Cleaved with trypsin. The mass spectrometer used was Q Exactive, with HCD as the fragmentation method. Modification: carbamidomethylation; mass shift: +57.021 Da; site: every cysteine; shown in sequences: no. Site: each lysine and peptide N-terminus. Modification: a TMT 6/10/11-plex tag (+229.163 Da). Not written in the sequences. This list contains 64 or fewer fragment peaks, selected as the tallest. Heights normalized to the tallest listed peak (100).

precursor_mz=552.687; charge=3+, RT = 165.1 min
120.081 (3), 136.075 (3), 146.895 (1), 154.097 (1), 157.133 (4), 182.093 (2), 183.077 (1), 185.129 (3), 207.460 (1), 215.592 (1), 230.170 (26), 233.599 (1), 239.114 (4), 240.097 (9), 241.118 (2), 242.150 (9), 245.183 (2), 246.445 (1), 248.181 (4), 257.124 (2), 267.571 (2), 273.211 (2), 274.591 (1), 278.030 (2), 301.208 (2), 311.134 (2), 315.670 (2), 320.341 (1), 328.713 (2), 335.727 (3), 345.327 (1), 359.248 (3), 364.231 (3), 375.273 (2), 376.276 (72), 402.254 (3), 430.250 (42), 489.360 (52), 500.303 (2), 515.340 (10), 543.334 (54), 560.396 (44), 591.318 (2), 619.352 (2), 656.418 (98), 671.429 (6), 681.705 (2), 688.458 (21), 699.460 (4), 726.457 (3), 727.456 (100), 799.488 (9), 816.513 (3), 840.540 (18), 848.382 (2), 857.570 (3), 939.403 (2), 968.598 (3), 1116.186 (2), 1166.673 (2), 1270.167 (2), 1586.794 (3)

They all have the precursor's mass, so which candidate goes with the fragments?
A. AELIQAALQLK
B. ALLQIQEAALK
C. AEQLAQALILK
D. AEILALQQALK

Answer: D

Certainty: 0.99
Peaks accounted for: 727.456: b5 | 656.418: b4 | 376.276: y1 | 543.334: b3 | 489.360: y2 | 560.396: y3 | 430.250: b2 | 230.170: whole tag | 688.458: y4 | 840.540: b6 | 515.340: a3 | 799.488: y5-NH3 | 242.150: int LQ | 671.429: y4-NH3 | 157.133: int LA-CO | 699.460: a5 | 968.598: b7 | 402.254: a2 | 816.513: y5 | 185.129: int LA | 359.248: y1-NH3 | 257.124: int QQ | 301.208: b1 | 273.211: a1 | 245.183: y2^2